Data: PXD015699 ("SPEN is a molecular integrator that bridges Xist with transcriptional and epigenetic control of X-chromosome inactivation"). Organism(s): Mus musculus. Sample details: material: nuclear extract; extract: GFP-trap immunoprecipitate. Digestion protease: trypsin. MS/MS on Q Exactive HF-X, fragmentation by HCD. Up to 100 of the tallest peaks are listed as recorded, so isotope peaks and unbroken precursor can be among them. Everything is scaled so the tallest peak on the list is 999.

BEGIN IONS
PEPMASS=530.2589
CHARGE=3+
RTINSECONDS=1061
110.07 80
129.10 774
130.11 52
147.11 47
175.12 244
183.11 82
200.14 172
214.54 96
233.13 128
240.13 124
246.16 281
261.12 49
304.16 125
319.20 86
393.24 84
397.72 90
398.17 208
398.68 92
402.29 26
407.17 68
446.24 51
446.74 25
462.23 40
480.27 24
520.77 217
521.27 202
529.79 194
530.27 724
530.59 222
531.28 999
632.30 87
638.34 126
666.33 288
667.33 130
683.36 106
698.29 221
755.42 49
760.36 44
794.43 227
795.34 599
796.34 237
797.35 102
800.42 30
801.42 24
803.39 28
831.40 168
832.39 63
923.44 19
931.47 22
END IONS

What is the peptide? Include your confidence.
RVHSGEKPYQCER
P(correct): 0.99

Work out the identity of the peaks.
110.07 imm(H), 175.12 y1, 233.13 PY-CO internal, 261.12 PY internal, 304.16 y2, 393.24 b3, 397.72 b7^2+, 398.17 y6^2+, 398.68 y6^2+ 13C, 407.17 y3, 446.24 b8^2+, 446.74 b8^2+ 13C, 462.23 y7^2+, 480.27 b4, 638.34 a6, 666.33 b6, 667.33 b6 13C, 698.29 y5, 794.43 b7, 795.34 y6, 796.34 y6 13C, 797.35 y6 13C2, 923.44 y7